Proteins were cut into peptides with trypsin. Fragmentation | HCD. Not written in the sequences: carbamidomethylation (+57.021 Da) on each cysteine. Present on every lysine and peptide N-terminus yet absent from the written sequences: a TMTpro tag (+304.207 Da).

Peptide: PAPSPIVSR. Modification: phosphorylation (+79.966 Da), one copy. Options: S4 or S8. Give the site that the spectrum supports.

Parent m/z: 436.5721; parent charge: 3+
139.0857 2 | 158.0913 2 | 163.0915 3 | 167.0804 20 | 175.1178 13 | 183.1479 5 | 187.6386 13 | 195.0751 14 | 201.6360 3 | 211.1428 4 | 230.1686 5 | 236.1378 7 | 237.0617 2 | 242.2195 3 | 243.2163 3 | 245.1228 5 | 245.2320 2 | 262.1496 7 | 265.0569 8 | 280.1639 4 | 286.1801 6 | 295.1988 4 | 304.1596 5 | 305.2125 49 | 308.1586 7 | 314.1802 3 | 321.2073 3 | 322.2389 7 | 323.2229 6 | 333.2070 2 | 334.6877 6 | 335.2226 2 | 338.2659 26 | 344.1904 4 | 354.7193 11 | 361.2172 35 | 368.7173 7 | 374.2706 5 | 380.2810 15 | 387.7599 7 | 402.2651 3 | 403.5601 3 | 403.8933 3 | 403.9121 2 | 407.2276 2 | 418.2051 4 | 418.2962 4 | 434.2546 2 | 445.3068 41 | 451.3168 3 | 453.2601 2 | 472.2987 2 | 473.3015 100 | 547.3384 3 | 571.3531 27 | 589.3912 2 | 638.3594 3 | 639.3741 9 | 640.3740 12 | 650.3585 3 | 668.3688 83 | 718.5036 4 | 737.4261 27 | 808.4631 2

y2 at 262.1496, y3 at 361.2172 and y5 at 571.3531 will fit S4 but will not fit S8. Localized to S4: PAPS(+79.97)PIVSR.

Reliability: confident
Interpreted peaks: 175.1178 -> y1; 262.1496 -> y2; 361.2172 -> y3; 571.3531 -> y5; 286.1801 -> y5^2+; 418.2051 -> y7^2+; 402.2651 -> b1; 473.3015 -> b2; 158.0913 -> y1-NH3; 245.1228 -> y2-NH3; 344.1904 -> y3-NH3; 640.3740 -> y6-H3PO4; 737.4261 -> y7-H3PO4; 808.4631 -> y8-H3PO4; 639.3741 -> b4-H3PO4; 374.2706 -> a1; 445.3068 -> a2; 403.9121 -> precursor-H3PO4^3+; 183.1479 -> int PI-CO; 211.1428 -> int PI; 237.0617 -> int PS(+79.97)-CO; 265.0569 -> int PS(+79.97); 305.2125 -> intact tag